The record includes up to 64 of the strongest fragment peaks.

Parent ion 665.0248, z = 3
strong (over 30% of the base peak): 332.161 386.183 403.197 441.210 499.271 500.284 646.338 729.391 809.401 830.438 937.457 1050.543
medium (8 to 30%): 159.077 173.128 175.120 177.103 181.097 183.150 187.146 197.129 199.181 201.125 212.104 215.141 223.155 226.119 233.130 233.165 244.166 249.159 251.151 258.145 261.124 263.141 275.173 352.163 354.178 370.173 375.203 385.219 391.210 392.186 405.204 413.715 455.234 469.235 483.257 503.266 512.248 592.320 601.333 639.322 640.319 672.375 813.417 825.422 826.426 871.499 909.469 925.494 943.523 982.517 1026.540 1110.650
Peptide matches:
1. TFHIFYQLLTGATPQQK (99%)
Formula: C94H141N23O25
Calculated monoisotopic mass: 1992.0469 Da
Mass error: +2.8 ppm
Intensity explained: 54%
Bond coverage: 12 of 16
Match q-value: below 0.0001
Measured neutral mass: 1992.053 Da
Order taken from the database: T1-H3, P14-Q15, Q16-K17
Interpreted peaks: 159.08 = internal TG, 187.15 = internal LT-CO, 197.13 = internal LT-H2O, 215.14 = internal LT, 223.16 = internal HI-CO, 226.12 = internal PQ, 251.15 = internal HI, 258.15 = y2-NH3, 275.17 = y2, 354.18 = internal PQQ, 385.22 = y3-H2O, 386.18 = b3, 405.20 = b6^2, 469.24 = b7^2, 483.26 = y4-NH3, 499.27 = b4, 500.28 = y4, 601.33 = y5, 646.34 = b5, 672.38 = y6, 729.39 = y7, 809.40 = b6, 813.42 = y8-NH3, 830.44 = y8, 909.47 = a7, 937.46 = b7, 943.52 = y9, 1050.54 = b8

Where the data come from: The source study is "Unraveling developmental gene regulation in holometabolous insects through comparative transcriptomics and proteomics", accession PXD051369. The sample derives from Bombyx mori. Experimental condition: material: whole animal; time: pupa, day 3 post-pupation; stage: pupa. The proteins were cleaved with trypsin. Mass spectrometer Orbitrap Exploris 480, fragmentation HCD.